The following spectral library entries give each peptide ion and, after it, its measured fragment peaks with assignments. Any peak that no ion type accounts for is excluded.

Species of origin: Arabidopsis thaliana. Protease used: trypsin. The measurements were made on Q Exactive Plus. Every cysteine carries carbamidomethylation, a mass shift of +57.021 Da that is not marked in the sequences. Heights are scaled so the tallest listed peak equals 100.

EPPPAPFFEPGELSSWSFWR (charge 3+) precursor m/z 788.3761
102.055 22 a1+
120.080 100 immonium F
155.081 28 PG internal
159.091 33 immonium W
173.127 7 LS-CO internal
175.119 26 y1+
187.069 7 GE internal
199.109 10 a2+
201.122 11 LS internal
209.092 16 b2-H2O+
217.132 10 PF-CO internal
227.102 7 b2+
245.126 8 PF internal
266.148 30 PPA internal
277.119 7 FE internal
284.123 68 EPG internal
306.145 13 b3-H2O+
361.193 11 y2+
363.202 15 PPPA internal
397.211 13 PGEL internal
474.238 22 b5-H2O+
492.240 6 b5+
508.266 16 y3+
521.237 21 PFFE internal
595.290 38 y4+
676.321 7 y11++
718.361 13 b7-H2O+
736.370 13 b7+
781.380 31 y5+
868.402 40 y6+
883.452 13 b8+
955.445 74 y7+
1012.476 35 b9+
1068.520 24 y8+
1254.592 9 y10+
1295.615 12 b12+
1351.650 15 y11+
Estimated probability: 99%

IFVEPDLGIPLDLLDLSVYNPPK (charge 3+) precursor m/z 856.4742
120.080 37 immonium F
129.103 12 y1-H2O+
136.075 17 immonium Y
147.112 10 y1+
159.113 8 SV-CO internal
173.129 3 LS-CO internal
183.149 17 IP-CO internal
187.108 5 SV internal
201.122 9 LS internal
211.143 11 IP internal
228.135 5 y4++
229.119 18 VE internal
233.164 19 a2+
244.164 20 y2+
261.158 30 b2+
323.205 3 y3-H2O+
326.169 64 VEP internal
341.215 100 y3+
360.227 11 b3+
383.190 10 PDLG internal
438.232 11 y4-NH3+
439.254 16 IPLD internal
455.264 13 y4+
489.271 11 b4+
496.278 17 PDLGI internal
552.340 5 PLDLL internal
618.327 19 y5+
667.368 23 PLDLLD internal
717.390 16 y6+
804.417 33 y7+
917.506 12 y8+
966.522 5 b9-H2O+
984.531 40 b9+
1015.510 4 y9-NH3+
1032.540 27 y9+
1145.615 15 y10+
1309.701 8 b12+
1583.873 5 y14+
Estimated probability: 99%